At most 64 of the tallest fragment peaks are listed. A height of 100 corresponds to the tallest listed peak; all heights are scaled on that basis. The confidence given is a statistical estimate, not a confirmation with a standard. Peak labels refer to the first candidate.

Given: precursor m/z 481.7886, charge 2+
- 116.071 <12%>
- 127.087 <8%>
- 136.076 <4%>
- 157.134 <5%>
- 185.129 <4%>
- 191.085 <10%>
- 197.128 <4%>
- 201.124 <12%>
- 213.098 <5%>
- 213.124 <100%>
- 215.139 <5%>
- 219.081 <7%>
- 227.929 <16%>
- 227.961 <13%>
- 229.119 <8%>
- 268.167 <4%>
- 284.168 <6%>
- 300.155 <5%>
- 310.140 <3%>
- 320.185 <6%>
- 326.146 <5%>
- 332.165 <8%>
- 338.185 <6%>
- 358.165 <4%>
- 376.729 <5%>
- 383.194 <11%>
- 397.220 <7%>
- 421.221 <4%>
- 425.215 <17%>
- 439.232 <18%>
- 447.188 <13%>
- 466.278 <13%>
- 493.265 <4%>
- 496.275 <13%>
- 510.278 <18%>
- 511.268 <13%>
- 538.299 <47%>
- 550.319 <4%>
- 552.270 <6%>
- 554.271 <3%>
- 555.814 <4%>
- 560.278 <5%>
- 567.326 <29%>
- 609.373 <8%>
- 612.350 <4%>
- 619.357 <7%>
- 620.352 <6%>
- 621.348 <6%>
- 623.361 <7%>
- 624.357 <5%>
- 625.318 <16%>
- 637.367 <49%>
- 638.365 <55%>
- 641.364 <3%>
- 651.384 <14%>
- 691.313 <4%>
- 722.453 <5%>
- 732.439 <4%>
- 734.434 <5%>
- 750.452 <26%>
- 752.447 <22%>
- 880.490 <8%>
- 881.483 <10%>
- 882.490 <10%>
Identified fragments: 116.071 (y1), 201.124 (b2), 213.124 (y2), 326.146 (int. TSH), 338.185 (int. SHL), 397.220 (a4), 425.215 (b4), 439.232 (int. TSHL), 538.299 (b5), 609.373 (a6), 619.357 (b6-H2O), 637.367 (b6), 722.453 (a7), 732.439 (b7-H2O), 750.452 (b7)
Leading candidate: VTSHLVLPP
Confidence: 0.99
Modifications: none | Theoretical neutral mass: 961.5597 Da | Error: +3.1 ppm | Backbone bonds with an ion: 6 of 8 | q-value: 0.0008 | Precursor neutral mass: 961.563 Da | Stretches of unproven order: V1-T2, S3-H4
Another precursor seems to contribute: M(ox)ALDIEIATYRK (3+, m/z 480.59): 219.081 (b2), 332.165 (b3), 447.188 (b4), 466.278 (y3), 560.278 (b5), 567.326 (y4), 638.365 (y5), 880.490 (y7)

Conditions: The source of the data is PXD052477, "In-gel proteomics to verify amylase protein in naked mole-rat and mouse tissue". Organisms in this study: Mus musculus and Heterocephalus glaber. The sample: extract: in-gel tryptic digest. Protease for the digest: trypsin. Fragment spectra were generated by HCD and measured on Orbitrap Exploris 480.